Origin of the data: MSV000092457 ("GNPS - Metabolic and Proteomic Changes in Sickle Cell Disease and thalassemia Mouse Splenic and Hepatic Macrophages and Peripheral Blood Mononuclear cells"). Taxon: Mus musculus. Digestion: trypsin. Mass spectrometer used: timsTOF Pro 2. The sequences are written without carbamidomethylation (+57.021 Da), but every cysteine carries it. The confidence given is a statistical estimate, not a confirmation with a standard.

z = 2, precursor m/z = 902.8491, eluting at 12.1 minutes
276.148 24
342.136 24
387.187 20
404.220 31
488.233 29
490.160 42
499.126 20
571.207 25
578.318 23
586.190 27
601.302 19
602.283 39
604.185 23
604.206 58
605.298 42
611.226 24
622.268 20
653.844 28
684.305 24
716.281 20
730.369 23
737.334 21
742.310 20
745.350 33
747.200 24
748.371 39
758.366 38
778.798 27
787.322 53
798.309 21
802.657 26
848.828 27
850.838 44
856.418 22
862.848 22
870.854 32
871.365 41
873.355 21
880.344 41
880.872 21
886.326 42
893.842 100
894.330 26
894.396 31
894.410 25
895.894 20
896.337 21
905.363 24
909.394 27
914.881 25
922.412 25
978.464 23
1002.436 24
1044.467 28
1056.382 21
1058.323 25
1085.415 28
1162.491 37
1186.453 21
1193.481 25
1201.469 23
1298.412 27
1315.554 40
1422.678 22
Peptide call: CAEENCFM(ox)QQSQEK
Chance of being right: 0.90
Chemical formula: C70H109N21O29S3
Mass error: -1.4 ppm
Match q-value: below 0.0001
Source protein: Complement C3 (C3, P01027)
Measured neutral mass: 1803.684 Da
Residues whose order the peaks leave open: C1-A2, C6-F7, Q9-S11, Q12-K14
What each peak is:
276.148 24 unassigned
342.136 24 unassigned
387.187 20 y_3-17
404.220 31 y_3
488.233 29 unassigned
490.160 42 b_4
499.126 20 unassigned
571.207 25 unassigned
578.318 23 unassigned
586.190 27 b_5-18
601.302 19 y_5-18
602.283 39 y_5-17
604.185 23 unassigned
604.206 58 b_5
605.298 42 unassigned
611.226 24 unassigned
622.268 20 unassigned
653.844 28 unassigned
684.305 24 unassigned
716.281 20 unassigned
730.369 23 unassigned
737.334 21 unassigned
742.310 20 unassigned
745.350 33 unassigned
747.200 24 b_6-17
748.371 39 unassigned
758.366 38 unassigned
778.798 27 y_12-17^2+
787.322 53 y_12^2+
798.309 21 unassigned
802.657 26 unassigned
848.828 27 unassigned
850.838 44 unassigned
856.418 22 unassigned
862.848 22 unassigned
870.854 32 p-64^2+
871.365 41 unassigned
873.355 21 unassigned
880.344 41 unassigned
880.872 21 unassigned
886.326 42 unassigned
893.842 100 p-18^2+
894.330 26 p-17^2+
894.396 31 y_7
894.410 25 unassigned
895.894 20 unassigned
896.337 21 unassigned
905.363 24 unassigned
909.394 27 unassigned
914.881 25 unassigned
922.412 25 unassigned
978.464 23 unassigned
1002.436 24 unassigned
1044.467 28 unassigned
1056.382 21 unassigned
1058.323 25 b_8
1085.415 28 unassigned
1162.491 37 unassigned
1186.453 21 unassigned
1193.481 25 unassigned
1201.469 23 unassigned
1298.412 27 unassigned
1315.554 40 y_10
1422.678 22 unassigned